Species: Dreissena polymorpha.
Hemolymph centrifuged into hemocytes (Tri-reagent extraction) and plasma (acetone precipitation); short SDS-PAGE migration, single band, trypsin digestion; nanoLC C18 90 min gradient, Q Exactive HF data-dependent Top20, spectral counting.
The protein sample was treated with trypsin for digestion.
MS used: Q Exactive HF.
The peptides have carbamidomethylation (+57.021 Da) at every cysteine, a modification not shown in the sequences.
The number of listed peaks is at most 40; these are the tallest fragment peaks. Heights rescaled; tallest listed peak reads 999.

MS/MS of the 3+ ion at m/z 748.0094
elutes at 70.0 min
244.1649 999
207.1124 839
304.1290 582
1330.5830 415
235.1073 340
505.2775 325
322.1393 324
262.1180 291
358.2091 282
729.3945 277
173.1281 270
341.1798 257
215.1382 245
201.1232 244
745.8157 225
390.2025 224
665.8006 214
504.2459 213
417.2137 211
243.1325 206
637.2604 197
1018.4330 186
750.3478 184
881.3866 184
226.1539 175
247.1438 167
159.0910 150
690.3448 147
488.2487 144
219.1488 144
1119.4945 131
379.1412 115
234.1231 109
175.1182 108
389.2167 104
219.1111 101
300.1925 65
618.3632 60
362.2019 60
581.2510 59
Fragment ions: 362.2019: y3 +NTK; 637.2604: y5 +CD; 750.3478: y6 +L; 881.3866: y7 +M; 1018.4330: y8 +H; 1119.4945: y9 +T; 1330.5830: y11 +PN; 665.8006: y11++; 745.8157: y12++ +C; 235.1073: b2 +SF; 322.1393: b3 +S; 304.1290: b3-H2O; 417.2137: b4-H2O; 207.1124: a2; 173.1281: SL-CO internal; 201.1232: SL internal; 219.1111: FA internal; 219.1488: VF-CO internal; 247.1438: VF internal; 300.1925: SLV internal; 379.1412: FAC internal; 581.2510: PNTHM internal
Matches: {"SFSLVFACPNTHMLCDNTK": "99%"}
Precursor mass error: +2.1 ppm
Intensity explained: 55%
Backbone bonds with an ion: 10 of 18
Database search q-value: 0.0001
Neutral mass: 2241.006 Da
Residues the ladder does not order: S1-F2, L4-A7, P9-N10, C15-D16, N17-K19